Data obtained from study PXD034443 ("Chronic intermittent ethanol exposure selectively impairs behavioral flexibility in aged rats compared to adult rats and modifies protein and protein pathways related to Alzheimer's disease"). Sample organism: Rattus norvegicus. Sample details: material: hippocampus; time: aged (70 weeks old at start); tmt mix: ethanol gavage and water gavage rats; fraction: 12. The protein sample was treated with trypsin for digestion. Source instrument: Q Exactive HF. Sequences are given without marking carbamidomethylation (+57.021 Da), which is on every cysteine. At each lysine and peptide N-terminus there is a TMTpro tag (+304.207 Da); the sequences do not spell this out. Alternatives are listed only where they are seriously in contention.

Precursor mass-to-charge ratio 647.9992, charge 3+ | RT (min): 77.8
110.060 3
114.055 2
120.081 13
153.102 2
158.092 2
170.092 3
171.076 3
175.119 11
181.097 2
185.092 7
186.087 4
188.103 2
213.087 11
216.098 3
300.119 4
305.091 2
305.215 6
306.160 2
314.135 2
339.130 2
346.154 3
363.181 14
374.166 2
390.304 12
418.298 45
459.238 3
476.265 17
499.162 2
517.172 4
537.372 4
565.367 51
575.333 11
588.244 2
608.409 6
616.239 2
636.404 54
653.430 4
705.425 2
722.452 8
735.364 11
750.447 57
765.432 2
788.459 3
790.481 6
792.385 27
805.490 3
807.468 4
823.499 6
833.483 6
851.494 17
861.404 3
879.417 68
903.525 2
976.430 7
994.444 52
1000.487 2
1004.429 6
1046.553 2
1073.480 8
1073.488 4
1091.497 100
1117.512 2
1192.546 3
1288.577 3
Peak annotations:
175.119: y(1) +R
306.160: y(2) +M
363.181: y(3) +G
476.265: y(4) +L
575.333: y(5) +V
735.364: y(6) +C
792.385: y(7) +G
879.417: y(8) +S
994.444: y(9) +D
1091.497: y(10) +P
1192.546: y(11) +T
418.298: b(1) +I
565.367: b(2) +F
636.404: b(3) +A
750.447: b(4) +N
851.494: b(5) +T
158.092: y(1)-NH3
346.154: y(3)-NH3
459.238: y(4)-NH3
861.404: y(8)-H2O
976.430: y(9)-H2O
1073.488: y(10)-H2O
1288.577: y(12)-H2O
833.483: b(5)-H2O
1046.553: b(7)-NH3
390.304: a(1)
537.372: a(2)
608.409: a(3)
722.452: a(4)
823.499: a(5)
185.092: internal-PD-CO
186.087: internal-AN
188.103: internal-NT-CO
213.087: internal-PD
216.098: internal-NT
300.119: internal-PDS
305.091: internal-SGC
314.135: internal-TPD
517.172: internal-PDSGC
616.239: internal-PDSGCV
120.081: imm F
305.215: whole tag
Peptide candidates:
1. IFANTPDSGCVLGMR (confidence 99%)
Modified residues: only the fixed ones | Molecular formula: C77[13C]7H137N21[15N]2O25S2 | Taxon: Rattus norvegicus | Stretches of unproven order: none